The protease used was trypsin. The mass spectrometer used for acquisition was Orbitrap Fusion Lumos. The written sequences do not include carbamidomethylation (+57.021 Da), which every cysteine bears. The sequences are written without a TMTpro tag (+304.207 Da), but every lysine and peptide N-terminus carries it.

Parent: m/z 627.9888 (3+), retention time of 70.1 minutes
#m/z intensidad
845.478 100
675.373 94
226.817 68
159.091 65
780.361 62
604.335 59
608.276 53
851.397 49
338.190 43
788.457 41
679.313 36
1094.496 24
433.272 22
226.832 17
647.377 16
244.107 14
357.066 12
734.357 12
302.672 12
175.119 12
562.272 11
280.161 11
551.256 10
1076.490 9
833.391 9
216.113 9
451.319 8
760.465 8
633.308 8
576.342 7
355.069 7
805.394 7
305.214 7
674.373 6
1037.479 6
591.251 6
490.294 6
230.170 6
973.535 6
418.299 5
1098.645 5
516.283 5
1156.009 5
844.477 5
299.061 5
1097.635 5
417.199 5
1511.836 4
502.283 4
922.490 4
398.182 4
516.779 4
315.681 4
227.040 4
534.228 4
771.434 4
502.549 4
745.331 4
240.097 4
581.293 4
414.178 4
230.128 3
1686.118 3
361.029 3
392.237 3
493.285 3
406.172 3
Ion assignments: 159.091 (immonium W) | 175.119 (y1) | 216.113 (internal-GW-CO) | 244.107 (internal-GW) | 305.214 (tag ion) | 417.199 (y9-H2O++) | 433.272 (b1) | 490.294 (b2) | 534.228 (y5-NH3) | 551.256 (y5) | 576.342 (a3) | 591.251 (y6-NH3) | 604.335 (b3) | 608.276 (y6) | 647.377 (a4) | 675.373 (b4) | 679.313 (y7) | 760.465 (a5) | 771.434 (b5-NH3) | 780.361 (y8) | 788.457 (b5) | 833.391 (y9-H2O) | 845.478 (b6) | 851.397 (y9) | 1037.479 (y10) | 1076.490 (y11-H2O) | 1094.496 (y11)
Proposed sequence: QGNALGWATAGGS(fo)GFR (good)
PTMs: formylation on S13; Formula: C76[13C]7H125N23[15N]2O25; Calculated mass: 1880.9454 Da; Error: -0.4 ppm; Share of listed intensity explained: 69%; Bond coverage: 12 of 15; Neutral mass: 1880.945 Da; Stretches of unproven order: G12-F15